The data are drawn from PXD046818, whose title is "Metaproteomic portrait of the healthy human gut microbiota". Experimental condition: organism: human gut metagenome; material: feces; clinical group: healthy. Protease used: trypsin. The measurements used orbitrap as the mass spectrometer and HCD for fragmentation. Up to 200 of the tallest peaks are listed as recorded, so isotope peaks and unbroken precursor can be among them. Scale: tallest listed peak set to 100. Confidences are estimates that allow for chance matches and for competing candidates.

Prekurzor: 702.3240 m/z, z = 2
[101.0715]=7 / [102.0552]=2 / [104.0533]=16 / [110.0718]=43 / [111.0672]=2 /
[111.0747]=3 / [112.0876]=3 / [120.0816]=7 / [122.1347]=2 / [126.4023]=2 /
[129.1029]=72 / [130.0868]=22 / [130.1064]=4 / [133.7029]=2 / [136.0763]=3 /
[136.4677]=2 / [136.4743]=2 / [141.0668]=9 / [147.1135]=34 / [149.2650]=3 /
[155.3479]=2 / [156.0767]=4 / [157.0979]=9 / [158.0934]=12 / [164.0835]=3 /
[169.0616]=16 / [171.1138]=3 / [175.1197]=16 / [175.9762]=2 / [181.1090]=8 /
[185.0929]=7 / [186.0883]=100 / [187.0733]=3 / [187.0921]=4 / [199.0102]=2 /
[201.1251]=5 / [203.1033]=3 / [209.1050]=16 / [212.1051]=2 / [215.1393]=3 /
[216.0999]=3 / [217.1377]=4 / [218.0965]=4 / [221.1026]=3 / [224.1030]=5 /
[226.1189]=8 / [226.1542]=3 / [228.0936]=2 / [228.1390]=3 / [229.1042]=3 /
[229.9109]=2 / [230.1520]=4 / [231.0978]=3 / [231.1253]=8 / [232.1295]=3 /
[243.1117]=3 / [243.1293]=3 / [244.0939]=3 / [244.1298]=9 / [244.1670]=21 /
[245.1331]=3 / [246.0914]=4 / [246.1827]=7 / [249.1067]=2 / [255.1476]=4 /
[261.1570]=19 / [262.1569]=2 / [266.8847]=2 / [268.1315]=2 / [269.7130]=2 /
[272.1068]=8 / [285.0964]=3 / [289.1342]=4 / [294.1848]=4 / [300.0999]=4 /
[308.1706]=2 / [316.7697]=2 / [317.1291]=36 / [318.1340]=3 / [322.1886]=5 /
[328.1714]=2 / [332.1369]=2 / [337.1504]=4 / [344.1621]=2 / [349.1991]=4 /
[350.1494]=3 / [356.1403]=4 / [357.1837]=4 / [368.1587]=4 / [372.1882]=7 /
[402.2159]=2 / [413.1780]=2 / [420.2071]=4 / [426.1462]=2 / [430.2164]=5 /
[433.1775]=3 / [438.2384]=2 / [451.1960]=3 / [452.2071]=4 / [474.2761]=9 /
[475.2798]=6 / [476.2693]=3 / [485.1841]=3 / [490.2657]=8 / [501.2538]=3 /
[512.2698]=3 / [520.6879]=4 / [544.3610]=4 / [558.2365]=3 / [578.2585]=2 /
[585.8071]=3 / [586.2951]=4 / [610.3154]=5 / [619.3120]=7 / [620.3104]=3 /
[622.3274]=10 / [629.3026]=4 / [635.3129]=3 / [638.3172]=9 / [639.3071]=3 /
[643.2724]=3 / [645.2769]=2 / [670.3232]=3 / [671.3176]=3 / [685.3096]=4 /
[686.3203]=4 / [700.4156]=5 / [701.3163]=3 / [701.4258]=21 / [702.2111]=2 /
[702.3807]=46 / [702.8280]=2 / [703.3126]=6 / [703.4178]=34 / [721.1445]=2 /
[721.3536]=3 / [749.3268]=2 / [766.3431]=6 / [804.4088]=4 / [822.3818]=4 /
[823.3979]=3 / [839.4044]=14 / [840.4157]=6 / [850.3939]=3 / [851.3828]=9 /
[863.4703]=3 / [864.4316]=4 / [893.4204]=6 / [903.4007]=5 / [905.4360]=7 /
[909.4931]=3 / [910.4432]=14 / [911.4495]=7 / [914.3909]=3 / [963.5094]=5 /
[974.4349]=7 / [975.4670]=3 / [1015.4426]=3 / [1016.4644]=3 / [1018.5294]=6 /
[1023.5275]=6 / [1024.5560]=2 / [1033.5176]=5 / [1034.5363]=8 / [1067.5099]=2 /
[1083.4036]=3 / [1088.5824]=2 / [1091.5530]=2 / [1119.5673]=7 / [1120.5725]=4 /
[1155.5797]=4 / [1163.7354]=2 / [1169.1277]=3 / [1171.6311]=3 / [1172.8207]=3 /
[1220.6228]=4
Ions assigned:
- 147.11: y1
- 261.16: y2
- 490.27: y4
- 619.31: y5
- 766.34: y6
- 903.40: y7
- 452.21: y7(2+)
- 974.43: y8
- 186.09: b2
- 317.13: b3
- 430.22: b4
- 501.25: b5
- 638.32: b6
- 914.39: b8
- 1015.44: b9
- 129.10: y1-H2O
- 130.09: y1-NH3
- 244.13: y2-NH3
- 372.19: y3-NH3
- 749.33: y6-NH3
- 839.40: y7-CH4SO
- 420.21: y7-CH4SO(2+)
- 910.44: y8-CH4SO
- 1023.53: y9-CH4SO
- 169.06: b2-NH3
- 300.10: b3-NH3
- 721.35: b7-CH4SO
- 850.39: b8-CH4SO
- 158.09: a2
- 289.13: a3
- 402.22: a4
- 610.32: a6
- 181.11: int. AH-CO
- 203.10: int. ET-CO
- 209.11: int. AH
- 217.14: int. ML-CO
- 218.10: int. NM-CO
- 231.10: int. ET
- 243.11: int. QN
- 245.13: int. ML
- 246.09: int. NM
- 322.19: int. LAH
- 356.14: int. AHM[Oxidation]
- 485.18: int. AHM[Oxidation]E
- 101.07: imm. Q
- 102.06: imm. E
- 104.05: imm. M
- 110.07: imm. H
- 111.07: imm. H 13C
- 130.11: y1-H2O 13C
- 187.09: b2 13C
- 318.13: b3 13C
- 620.31: y5 13C
- 911.45: y8-CH4SO 13C
Proposed peptide: ANMLAHM[Oxidation]ETQNK
How sure: 0.99
PTMs: oxidation on M7
Molecular formula: C56H94N18O20S2
Theoretical neutral mass: 1402.6333 Da
Share of listed intensity explained: 52%
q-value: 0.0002
Precursor neutral mass: 1402.633 Da
Order taken from the database: A1-N2